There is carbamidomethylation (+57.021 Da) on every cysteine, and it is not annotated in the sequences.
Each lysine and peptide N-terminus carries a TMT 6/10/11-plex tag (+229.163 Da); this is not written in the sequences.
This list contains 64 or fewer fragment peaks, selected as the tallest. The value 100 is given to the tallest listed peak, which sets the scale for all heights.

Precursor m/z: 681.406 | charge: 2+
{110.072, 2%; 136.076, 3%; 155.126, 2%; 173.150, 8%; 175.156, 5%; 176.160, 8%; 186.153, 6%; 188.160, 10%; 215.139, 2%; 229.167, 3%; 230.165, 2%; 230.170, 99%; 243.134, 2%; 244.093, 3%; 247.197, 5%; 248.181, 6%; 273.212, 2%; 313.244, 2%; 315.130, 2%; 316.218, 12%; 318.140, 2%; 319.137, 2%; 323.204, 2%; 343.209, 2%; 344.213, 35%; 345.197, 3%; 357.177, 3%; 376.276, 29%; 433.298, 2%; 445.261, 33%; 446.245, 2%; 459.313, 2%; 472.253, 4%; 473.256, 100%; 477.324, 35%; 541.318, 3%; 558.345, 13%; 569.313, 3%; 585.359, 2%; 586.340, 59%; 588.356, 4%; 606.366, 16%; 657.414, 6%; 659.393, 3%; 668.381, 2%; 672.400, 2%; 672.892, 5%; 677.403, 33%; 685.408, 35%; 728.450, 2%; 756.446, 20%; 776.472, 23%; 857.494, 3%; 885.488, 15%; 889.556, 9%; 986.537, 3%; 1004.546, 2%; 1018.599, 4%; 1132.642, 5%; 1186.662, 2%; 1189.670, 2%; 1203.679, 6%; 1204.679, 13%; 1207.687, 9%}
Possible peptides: {"NEIVAETK": 0.99}
Modified residues: only the fixed ones; Calculated mass: 1360.7968 Da; Share of listed intensity explained: 82%; Source protein: GTPase-activating protein, putative (PF3D7_0904000, Q8I3A9); Location: 351-358; Organism: Plasmodium falciparum; Precursor neutral mass: 1360.797 Da; Order not shown by the fragments: none
Explained peaks: 473.256 b2; 230.170 whole tag; 586.340 b3; 344.213 b1; 477.324 y2; 685.408 b4; 677.403 y4; 445.261 a2; 376.276 y1; 776.472 y5; 756.446 b5; 606.366 y3; 885.488 b6; 558.345 a3; 316.218 a1; 889.556 y6; 657.414 a4; 672.892 precursor-NH3++; 1018.599 y7; 588.356 y3-H2O; 986.537 b7; 659.393 y4-H2O; 857.494 a6; 569.313 b3-NH3; 672.400 precursor-H2O++; 243.134 internal-EI; 668.381 b4-NH3; 459.313 y2-H2O; 215.139 internal-EI-CO; 728.450 a5

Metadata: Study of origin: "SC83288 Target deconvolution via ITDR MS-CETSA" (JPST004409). This one is from Plasmodium falciparum. The sample: run type: fraction series; material: live cells; treatment: SC83288 dose series and vehicle (DMSO); thermal challenge temperature: 37 °C; TMT channels: 10-point SC83288 concentration range and DMSO; fraction: 8. Proteins were digested with trypsin. Acquired on Q Exactive with HCD.